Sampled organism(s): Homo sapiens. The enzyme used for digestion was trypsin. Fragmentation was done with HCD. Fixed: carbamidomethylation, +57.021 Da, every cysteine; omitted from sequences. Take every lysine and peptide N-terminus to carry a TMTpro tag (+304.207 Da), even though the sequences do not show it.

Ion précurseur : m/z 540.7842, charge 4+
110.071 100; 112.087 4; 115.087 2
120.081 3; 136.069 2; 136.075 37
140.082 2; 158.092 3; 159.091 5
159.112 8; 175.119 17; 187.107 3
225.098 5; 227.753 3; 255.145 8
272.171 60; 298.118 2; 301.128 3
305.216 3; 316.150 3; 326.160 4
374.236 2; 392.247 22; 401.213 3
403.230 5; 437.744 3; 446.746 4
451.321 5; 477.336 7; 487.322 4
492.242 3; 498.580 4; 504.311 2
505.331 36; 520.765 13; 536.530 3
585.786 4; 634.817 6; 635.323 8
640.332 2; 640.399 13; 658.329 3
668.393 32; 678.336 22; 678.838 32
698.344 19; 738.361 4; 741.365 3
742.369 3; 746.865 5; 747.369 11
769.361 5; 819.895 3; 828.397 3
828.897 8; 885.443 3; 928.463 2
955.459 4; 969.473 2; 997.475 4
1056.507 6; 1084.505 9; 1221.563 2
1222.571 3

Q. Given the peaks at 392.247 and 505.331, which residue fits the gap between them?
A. The gap is 113.084, which matches leucine or isoleucine (L/I), residue mass 113.084.

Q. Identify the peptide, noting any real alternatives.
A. SLYHSVEWRPAEEPR (prob. 99%)

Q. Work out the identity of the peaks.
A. 110.071 -> imm H, 112.087 -> imm R-NH3, 136.075 -> imm Y, 158.092 -> y1-NH3, 159.091 -> imm W, 159.112 -> SV-CO internal, 175.119 -> y1, 187.107 -> SV internal, 225.098 -> HS internal, 255.145 -> y2-NH3, 272.171 -> y2, 301.128 -> YH internal, 305.216 -> tag ion, 316.150 -> SVE internal, 392.247 -> b1, 401.213 -> y3, 403.230 -> b4++, 437.744 -> b5-H2O++, 446.746 -> b5++, 477.336 -> a2, 487.322 -> b2-H2O, 505.331 -> b2, 520.765 -> y8++, 536.530 -> precursor-NH3++++, 634.817 -> y10++, 635.323 -> y10++ isotope, 640.399 -> a3, 668.393 -> b3, 678.336 -> y11++, 678.838 -> y11++ isotope, 698.344 -> y6, 738.361 -> y12-NH3++, 746.865 -> y12++, 819.895 -> y13-NH3++, 828.397 -> y13++

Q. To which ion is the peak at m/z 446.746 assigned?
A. The ion observed at m/z 446.746 is b5++. It represents the first 5 residues (SLYHS), charge 2+.

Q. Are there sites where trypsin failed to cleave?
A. It has none.